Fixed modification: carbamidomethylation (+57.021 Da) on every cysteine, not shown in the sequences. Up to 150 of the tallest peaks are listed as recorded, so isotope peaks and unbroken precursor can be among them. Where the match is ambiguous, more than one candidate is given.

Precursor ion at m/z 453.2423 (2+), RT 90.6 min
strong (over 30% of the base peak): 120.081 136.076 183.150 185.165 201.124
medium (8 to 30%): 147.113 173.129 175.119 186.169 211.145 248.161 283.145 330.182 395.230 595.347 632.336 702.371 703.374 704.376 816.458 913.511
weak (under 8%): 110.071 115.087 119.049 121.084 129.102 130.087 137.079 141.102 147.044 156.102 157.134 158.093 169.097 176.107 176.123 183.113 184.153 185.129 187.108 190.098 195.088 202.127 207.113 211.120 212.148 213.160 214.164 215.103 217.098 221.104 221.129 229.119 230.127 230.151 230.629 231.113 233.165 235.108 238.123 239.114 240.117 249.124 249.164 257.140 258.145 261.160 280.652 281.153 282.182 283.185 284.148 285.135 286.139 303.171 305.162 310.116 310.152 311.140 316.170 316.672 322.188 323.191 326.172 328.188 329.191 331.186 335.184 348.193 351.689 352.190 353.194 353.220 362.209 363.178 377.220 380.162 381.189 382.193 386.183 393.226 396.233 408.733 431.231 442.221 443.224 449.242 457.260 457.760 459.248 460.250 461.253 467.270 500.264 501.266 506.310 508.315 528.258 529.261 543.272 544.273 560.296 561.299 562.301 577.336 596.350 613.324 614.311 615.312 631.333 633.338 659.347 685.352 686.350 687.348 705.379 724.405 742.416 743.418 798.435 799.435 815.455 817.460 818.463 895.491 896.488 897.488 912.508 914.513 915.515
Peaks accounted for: 136.076 [Imm-Y] | 120.081 [Imm-F] | 248.161 [y2] | 283.145 [a2] | 395.230 [y3] | 595.347 [y5] | 147.113 [y1] | 330.182 [int FSL-H2O] | 129.102 [y1-H2O] | 348.193 [int FSL] | 230.151 [y2-H2O] | 137.079 [Imm-Y iso1] | 742.416 [y6] | 130.087 [y1-NH3] | 377.220 [y3-H2O] | 508.315 [y4] | 121.084 [Imm-F iso1] | 596.350 [y5 iso1] | 284.148 [a2 iso1] | 449.242 [int SLFT] | 724.405 [y6-H2O] | 396.233 [y3 iso1] | 577.336 [y5-H2O] | 311.140 [b2] | 249.164 [y2 iso1] | 380.162 [b3-H2O] | 743.418 [y6 iso1] | 331.186 [int FSL-H2O iso1] | 362.209 [int LFT]
Candidate: YFSLFTK [low, 50%]; or YFSIFTK [low, 50%]
Leucine and isoleucine cannot be told apart here.
Precursor neutral mass: 904.470 Da

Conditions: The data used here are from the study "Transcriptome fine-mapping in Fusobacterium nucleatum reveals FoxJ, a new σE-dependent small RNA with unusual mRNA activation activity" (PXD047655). The specimen is from Fusobacterium nucleatum subsp. nucleatum ATCC 23726. Sample conditions: strain: ATCC 23726; material: cells; genome: NZ_CP028109.1. Proteins were subjected to digestion with trypsin. Instrument: Orbitrap Fusion; fragmentation: HCD.